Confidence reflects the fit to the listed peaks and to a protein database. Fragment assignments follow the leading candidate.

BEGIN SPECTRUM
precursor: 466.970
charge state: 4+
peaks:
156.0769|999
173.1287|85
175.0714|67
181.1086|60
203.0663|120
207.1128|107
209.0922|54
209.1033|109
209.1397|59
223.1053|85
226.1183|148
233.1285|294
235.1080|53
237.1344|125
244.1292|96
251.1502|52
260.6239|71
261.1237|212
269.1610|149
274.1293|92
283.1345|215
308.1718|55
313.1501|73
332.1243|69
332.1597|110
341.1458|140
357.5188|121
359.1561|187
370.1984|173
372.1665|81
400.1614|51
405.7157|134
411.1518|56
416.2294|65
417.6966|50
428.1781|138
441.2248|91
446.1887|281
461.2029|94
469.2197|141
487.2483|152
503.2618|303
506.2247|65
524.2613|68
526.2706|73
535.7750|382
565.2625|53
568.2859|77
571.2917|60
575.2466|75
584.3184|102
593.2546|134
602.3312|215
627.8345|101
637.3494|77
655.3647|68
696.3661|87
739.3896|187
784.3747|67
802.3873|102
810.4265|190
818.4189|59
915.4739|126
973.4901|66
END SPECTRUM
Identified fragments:
mz,ion
156.0769,y1
269.1610,y2
416.2294,y3
503.2618,y4
602.3312,y5
739.3896,y6
370.1984,y6²⁺
810.4265,y7
405.7157,y7²⁺
973.4901,y8
487.2483,y8²⁺
535.7750,y9²⁺
357.5188,y9³⁺
244.1292,b2
359.1561,b3
446.1887,b4
593.2546,b5
251.1502,y2-H2O
584.3184,y5-H2O
226.1183,b2-H2O
341.1458,b3-H2O
428.1781,b4-H2O
575.2466,b5-H2O
565.2625,a5
175.0714,internal-DS-CO
181.1086,internal-AH-CO
203.0663,internal-DS
207.1128,internal-SF-CO
209.1033,internal-AH
209.1397,internal-HV-CO
233.1285,internal-PY-CO
235.1080,internal-SF
237.1344,internal-HV
261.1237,internal-PY
308.1718,internal-AHV
332.1597,internal-PYA
372.1665,internal-YAH
469.2197,internal-PYAH
568.2859,internal-PYAHV
Best hit: DKDSFSDPYAHVSFLH (prob. 99%)
Chemical formula: C85H117N21O27
Calculated monoisotopic mass: 1863.8428 Da
Bonds covered: 13 of 15
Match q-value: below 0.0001
Protein match: Myoferlin (Myof, Q69ZN7)
Location: 1142-1157

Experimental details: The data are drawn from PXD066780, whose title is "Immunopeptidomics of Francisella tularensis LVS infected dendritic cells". The analysis was done without digesting the sample with a protease. What were the spectra measured on? Q Exactive.